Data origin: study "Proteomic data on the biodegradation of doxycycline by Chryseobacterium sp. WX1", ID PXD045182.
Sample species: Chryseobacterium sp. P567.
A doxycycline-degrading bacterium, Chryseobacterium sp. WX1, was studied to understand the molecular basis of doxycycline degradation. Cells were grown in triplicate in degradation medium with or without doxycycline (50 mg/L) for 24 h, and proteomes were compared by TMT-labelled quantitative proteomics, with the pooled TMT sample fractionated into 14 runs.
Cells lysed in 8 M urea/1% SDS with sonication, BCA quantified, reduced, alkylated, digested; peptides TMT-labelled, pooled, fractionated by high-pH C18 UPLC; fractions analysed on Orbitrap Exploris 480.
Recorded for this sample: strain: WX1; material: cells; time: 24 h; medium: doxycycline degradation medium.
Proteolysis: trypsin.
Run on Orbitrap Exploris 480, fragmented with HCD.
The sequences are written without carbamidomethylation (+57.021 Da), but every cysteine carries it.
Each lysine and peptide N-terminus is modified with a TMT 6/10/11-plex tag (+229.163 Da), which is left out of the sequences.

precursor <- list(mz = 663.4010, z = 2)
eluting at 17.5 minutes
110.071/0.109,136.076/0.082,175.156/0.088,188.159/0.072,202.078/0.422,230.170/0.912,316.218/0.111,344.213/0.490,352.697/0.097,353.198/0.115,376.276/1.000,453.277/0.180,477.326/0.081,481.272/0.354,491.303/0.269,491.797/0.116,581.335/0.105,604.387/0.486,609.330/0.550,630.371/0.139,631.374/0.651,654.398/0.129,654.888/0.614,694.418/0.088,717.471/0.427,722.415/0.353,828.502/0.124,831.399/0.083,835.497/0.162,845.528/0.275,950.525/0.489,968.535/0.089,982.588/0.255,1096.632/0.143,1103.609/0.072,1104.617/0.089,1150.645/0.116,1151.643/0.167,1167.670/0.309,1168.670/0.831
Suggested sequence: NHQILDK [99%]
PTMs: only the fixed ones
Monoisotopic mass: 1324.7869 Da
Matched intensity: 69%
Protein match: Acyl transferase (AOB46_20190, A0A0N0IU36)
Measured neutral mass: 1324.787 Da
Order not shown by the fragments: none
Assigned peaks: 110.07: imm H | 230.17: intact tag | 316.22: a1 | 344.21: b1 | 353.20: b4-NH3²⁺ | 376.28: y1 | 453.28: a2 | 481.27: b2 | 491.30: y2 | 491.80: y6²⁺ | 581.34: a3 | 604.39: y3 | 609.33: b3 | 654.40: precursor-H2O²⁺ | 654.89: precursor-NH3²⁺ | 694.42: a4 | 717.47: y4 | 722.42: b4 | 828.50: y5-NH3 | 835.50: b5 | 845.53: y5 | 950.53: b6 | 982.59: y6